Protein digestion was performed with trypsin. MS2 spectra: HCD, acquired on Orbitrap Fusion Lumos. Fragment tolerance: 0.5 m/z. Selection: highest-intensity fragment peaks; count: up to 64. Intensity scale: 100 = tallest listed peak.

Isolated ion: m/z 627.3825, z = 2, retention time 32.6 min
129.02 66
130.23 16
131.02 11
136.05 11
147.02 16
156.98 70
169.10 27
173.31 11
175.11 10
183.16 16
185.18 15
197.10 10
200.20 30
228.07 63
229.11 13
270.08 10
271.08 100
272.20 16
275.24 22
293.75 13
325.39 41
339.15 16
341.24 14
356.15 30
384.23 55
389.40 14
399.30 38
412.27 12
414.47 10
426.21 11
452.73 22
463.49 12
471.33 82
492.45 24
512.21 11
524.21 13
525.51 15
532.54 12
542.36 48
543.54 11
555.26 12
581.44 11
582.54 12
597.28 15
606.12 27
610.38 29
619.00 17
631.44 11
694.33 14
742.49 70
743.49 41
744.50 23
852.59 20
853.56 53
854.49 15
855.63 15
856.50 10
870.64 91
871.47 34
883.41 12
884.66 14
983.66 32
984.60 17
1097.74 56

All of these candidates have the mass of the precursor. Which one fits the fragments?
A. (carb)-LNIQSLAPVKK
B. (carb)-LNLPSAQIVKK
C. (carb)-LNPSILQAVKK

A ((carb)-LNIQSLAPVKK).

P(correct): 90%
Peak annotations:
271.08 b2
870.64 y8
471.33 y4
156.98 b1
742.49 y7
129.02 a1 or y1-H2O
1097.74 y10
384.23 b3
853.56 y8-NH3
542.36 y5
743.49 y7 M+1
871.47 y8 M+1
983.66 y9
356.15 a3
492.45 y9 2+
275.24 y2
852.59 y8-H2O
984.60 y9 M+1
147.02 y1
854.49 y8-NH3 M+1
694.33 b6-H2O
543.54 y5 M+1
512.21 b4